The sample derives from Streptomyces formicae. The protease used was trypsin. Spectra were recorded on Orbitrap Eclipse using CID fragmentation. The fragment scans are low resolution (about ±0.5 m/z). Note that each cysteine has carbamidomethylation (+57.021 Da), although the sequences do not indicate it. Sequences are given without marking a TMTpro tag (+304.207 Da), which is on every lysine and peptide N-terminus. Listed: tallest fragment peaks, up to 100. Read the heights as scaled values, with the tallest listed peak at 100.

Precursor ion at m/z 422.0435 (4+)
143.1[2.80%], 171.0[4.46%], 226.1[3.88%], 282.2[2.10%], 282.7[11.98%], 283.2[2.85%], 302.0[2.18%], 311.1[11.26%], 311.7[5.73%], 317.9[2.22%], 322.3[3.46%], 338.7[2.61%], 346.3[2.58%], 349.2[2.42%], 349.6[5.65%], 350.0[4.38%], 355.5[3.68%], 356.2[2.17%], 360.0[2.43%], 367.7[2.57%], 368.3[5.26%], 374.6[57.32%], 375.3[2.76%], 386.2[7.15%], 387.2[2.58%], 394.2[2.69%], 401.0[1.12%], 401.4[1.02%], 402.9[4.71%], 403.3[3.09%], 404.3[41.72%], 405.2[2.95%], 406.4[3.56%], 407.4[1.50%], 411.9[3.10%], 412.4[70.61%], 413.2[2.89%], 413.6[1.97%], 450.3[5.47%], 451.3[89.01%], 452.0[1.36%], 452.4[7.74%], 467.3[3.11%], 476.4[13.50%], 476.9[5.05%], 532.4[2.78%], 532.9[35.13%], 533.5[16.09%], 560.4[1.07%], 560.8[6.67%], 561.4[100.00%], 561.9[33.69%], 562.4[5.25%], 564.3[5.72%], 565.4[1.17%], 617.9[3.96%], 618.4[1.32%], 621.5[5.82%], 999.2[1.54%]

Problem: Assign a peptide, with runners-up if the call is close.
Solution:
1. KITIGIK, 0.99

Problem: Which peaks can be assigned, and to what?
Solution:
451.3	y1
564.3	y2
282.7	y2++
621.5	y3
311.1	y3++
367.7	y4++
476.4	b3++
532.9	b4++
561.4	b5++
617.9	b6++
565.4	y2 M+1

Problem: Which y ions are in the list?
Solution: y1, y2, y3 and y4.

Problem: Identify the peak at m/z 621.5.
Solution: The ion at m/z 621.5 is y3, corresponding to the last 3 residues (GIK), charge 1+.

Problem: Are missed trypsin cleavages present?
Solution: Missed sites: 1, after K1.